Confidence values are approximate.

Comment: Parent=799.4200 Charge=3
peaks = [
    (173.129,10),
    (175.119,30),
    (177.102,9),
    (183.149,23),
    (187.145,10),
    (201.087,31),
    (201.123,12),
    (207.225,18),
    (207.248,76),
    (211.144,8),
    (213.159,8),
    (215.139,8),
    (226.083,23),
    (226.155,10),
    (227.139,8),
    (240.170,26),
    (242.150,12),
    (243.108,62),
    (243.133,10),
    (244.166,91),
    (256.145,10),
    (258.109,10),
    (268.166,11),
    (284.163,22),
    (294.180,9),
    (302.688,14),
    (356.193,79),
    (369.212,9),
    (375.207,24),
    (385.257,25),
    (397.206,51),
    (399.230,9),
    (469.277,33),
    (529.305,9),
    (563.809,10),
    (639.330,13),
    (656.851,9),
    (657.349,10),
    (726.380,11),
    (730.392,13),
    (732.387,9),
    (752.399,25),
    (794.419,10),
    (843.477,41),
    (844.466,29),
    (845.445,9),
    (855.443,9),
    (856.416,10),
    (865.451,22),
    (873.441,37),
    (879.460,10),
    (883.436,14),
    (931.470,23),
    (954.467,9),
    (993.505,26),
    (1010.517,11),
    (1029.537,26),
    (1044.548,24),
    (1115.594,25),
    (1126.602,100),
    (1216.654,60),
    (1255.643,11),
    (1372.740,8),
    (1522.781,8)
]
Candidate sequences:
1) NQLIEQFPGIEPWLNQIMPK with an M+1 precursor: probable, 90%
Calculated mass: 2394.2406 Da; Explained intensity: 48%; Bond coverage: 11 of 19; Organism: Homo sapiens; Measured neutral mass: 2395.238 Da (M+1 peak)
Assigned peaks: y2 at 244.17, y3 at 375.21, y6 at 730.39, y7 at 843.48, y9 at 1126.60, y9++ at 563.81, y10 at 1255.64, b2 at 243.11, b3 at 356.19, b4 at 469.28, b6 at 726.38, b7 at 873.44, y2-H2O at 226.16, y2-NH3 at 227.14, b2-NH3 at 226.08, b7-H2O at 855.44, b7-NH3 at 856.42, int(IE-CO) at 215.14, int(QL) at 242.15, int(IE) at 243.13, int(EQ) at 258.11, int(PGI) at 268.17, int(PGIE) at 397.21

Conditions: Source species: Homo sapiens. Cells lysed in SDS buffer, briefly run on NuPAGE gel, in-gel trypsin digestion; nanoACQUITY UPLC BEH C18 245 min gradient, Q Exactive Plus or HF, top-20 DDA; MaxQuant LFQ. Sample conditions: strain: OVISE; material: cultured cells; genotype: ARID1A mutant with tet-inducible wild-type ARID1A; treatment: vehicle (DMSO); time: 96 h; medium: RPMI 1640 with 10% fetal calf serum. Enzyme used for proteolysis: trypsin. Fragmentation technique: HCD.